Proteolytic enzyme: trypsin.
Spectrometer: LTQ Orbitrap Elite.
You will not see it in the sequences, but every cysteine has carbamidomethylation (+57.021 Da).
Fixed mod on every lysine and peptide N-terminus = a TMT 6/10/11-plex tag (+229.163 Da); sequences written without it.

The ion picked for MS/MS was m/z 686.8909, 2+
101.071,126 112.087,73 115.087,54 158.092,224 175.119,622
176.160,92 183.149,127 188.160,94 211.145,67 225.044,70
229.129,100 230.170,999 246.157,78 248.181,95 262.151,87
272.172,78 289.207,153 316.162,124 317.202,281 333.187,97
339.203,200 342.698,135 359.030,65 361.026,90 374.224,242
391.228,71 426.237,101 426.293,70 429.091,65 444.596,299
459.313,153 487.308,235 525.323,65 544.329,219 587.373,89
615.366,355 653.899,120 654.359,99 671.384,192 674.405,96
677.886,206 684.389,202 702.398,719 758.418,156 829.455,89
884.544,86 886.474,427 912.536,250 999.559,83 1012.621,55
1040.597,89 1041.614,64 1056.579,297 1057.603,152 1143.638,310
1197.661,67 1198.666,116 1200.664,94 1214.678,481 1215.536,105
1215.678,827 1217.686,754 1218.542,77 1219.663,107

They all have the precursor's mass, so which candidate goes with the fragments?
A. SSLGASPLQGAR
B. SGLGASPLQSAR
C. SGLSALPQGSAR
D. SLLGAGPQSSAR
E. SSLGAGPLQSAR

Option: B; peptide: SGLGASPLQSAR. The counts of b and y ions that match are 7 for A, 18 for B, 11 for C, 7 for D and 10 for E.

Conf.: 99%
Matched peaks:
101.071,immonium Q
112.087,immonium R-NH3
158.092,y1-NH3
175.119,y1
183.149,int(PL-CO)
211.145,int(PL)
229.129,y2-NH3
230.170,tag ion
246.157,y2
289.207,a1
316.162,y3-NH3
317.202,b1
333.187,y3
339.203,int(PLQ)
374.224,b2
426.237,int(SPLQ)
459.313,a3
487.308,b3
544.329,b4
587.373,a5
615.366,b5
654.359,y6-NH3
671.384,y6
674.405,a6
677.886,parent-H2O++
684.389,b6-H2O
702.398,b6
758.418,y7
829.455,y8
884.544,a8
886.474,y9
912.536,b8
999.559,y10
1040.597,b9
1056.579,y11
1198.666,b11